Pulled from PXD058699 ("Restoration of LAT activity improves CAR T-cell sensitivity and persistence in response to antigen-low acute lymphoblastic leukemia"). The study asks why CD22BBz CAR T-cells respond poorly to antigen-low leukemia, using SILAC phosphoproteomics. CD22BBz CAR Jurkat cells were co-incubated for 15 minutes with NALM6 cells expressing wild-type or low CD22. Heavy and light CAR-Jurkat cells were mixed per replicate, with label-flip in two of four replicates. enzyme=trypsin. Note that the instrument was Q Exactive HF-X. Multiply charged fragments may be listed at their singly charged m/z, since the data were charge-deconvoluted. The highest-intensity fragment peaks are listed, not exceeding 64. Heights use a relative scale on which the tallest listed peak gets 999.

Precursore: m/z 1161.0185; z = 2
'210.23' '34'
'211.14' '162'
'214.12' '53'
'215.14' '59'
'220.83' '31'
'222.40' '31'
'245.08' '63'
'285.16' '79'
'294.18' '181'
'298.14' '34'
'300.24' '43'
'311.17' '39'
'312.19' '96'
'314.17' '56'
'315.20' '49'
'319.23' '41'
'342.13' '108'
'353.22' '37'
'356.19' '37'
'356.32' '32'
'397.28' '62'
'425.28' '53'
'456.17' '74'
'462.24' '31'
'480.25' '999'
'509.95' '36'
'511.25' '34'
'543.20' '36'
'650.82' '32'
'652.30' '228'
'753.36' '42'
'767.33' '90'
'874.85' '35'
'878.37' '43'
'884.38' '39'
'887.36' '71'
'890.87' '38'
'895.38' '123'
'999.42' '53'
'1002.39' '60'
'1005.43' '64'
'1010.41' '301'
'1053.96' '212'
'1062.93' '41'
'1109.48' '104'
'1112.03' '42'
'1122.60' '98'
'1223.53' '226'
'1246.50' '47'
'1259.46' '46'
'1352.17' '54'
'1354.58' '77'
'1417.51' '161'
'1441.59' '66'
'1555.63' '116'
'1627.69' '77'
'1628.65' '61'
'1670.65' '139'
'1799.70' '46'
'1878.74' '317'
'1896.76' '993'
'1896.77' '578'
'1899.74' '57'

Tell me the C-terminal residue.
R = arginine.

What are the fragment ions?
480.25 (y4); 652.30 (y6); 767.33 (y7); 895.38 (y8); 1010.41 (y9); 1109.48 (y10); 1223.53 (y11); 1354.58 (y12); 1441.59 (y13); 1555.63 (y14); 1670.65 (y15); 1799.70 (y16); 1896.76 (y17); 1005.43 (y18++); 1053.96 (y19++); 215.14 (b2); 312.19 (b3); 425.28 (b4); 462.24 (y4-H2O); 878.37 (y8-NH3); 1878.74 (y17-H2O); 294.18 (b3-H2O); 397.28 (a4); 211.14 (int(PL)); 214.12 (int(NV)); 245.08 (int(ED)); 342.13 (int(PED)); 456.17 (int(PEDN))

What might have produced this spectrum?
- LTPLPEDNSMNVDQDGDPSDR[+6.0201] | 99%

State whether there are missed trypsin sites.
No, none.

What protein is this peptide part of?
DNA-dependent protein kinase catalytic subunit (PRKDC, P78527), residues 3197 to 3217.

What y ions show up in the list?
y4, y6, y7, y8, y9, y10, y11, y12, y13, y14, y15, y16, y17, y18 and y19.

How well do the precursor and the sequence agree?
Referenced to the computed m/z of 1161.0183, the error is +0.2 ppm.